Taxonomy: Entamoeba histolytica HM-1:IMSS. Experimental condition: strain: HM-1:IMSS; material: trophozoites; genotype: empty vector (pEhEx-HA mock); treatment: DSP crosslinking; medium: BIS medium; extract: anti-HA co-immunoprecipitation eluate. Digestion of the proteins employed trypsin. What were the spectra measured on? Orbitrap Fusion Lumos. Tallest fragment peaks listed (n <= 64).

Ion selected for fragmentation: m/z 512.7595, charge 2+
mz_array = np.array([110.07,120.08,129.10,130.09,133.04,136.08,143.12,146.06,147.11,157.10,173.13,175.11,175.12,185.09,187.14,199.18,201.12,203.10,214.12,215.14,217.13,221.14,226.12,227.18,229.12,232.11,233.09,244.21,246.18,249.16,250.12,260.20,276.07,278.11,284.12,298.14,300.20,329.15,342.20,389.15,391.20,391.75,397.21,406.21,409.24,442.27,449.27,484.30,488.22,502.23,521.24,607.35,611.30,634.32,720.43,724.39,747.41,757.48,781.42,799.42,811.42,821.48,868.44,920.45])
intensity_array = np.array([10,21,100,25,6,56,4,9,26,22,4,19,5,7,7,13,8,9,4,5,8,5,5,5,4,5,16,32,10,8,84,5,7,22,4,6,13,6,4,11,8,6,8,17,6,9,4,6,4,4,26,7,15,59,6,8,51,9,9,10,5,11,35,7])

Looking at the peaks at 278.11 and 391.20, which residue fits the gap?
A difference of 113.09 is observed; it matches leucine or isoleucine (L/I), residue mass 113.08.

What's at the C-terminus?
Lysine, K.

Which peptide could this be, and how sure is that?
NYILDC[Carbamidomethyl]VK
Estimated confidence: very high

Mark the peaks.
y1-18 (129.10), y1-17 (130.09), C(cam) immonium (133.04), Y immonium (136.08), y1 (147.11), IL-28 internal (199.18), LD-28 internal (201.12), IL internal (227.18), LD internal (229.12), y2 (246.18), a2 (250.12), DC[Carbamidomethyl] internal (276.07), b2 (278.11), ILD internal (342.20), LDC[Carbamidomethyl] internal (389.15), b3 (391.20), y3 (406.21), LDC[Carbamidomethyl]V internal (488.22), ILDC[Carbamidomethyl] internal (502.23), y4 (521.24), y5 (634.32), y6 (747.41)

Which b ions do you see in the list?
b2 and b3.

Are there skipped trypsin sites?
Missed sites: 0.

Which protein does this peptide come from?
Vacuolar protein sorting 35, putative (EHI_041950, C4M4G0), residues 150 to 157.

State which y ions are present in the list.
y1, y2, y3, y4, y5 and y6.